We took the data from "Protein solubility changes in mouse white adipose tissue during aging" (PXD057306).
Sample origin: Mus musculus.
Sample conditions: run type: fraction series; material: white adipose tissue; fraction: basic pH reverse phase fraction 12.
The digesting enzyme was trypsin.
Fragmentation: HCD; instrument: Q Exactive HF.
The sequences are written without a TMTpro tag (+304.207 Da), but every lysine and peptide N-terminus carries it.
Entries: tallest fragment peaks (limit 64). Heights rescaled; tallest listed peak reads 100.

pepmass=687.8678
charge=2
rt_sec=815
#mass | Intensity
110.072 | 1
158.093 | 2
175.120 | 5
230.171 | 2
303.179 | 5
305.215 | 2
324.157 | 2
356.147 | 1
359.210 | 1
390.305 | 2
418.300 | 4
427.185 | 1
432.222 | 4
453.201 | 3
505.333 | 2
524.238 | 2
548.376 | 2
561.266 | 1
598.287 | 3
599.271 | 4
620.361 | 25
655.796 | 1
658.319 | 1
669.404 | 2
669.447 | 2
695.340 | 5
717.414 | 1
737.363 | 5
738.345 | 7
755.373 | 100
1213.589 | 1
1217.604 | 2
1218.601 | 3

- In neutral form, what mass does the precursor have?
  Subtract 1.00728 from the m/z and multiply the result by 2: 1373.721 Da.

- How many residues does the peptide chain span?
  10 amino acid residues.

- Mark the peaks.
  y1	175.120
y3	303.179
y4	432.222
y5	561.266
y6	658.319
y7	755.373
b1	418.300
b2	505.333
b3	620.361
b4	717.414
y1-NH3	158.093
y7-H2O	737.363
y7-NH3	738.345
a1	390.305
int PPE	324.157
int PEE	356.147
int PEEA	427.185
int PPEE	453.201
int PPEEA	524.238
tag ion	305.215

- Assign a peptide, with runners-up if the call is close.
  LSDPPEEAGR - very high, 99%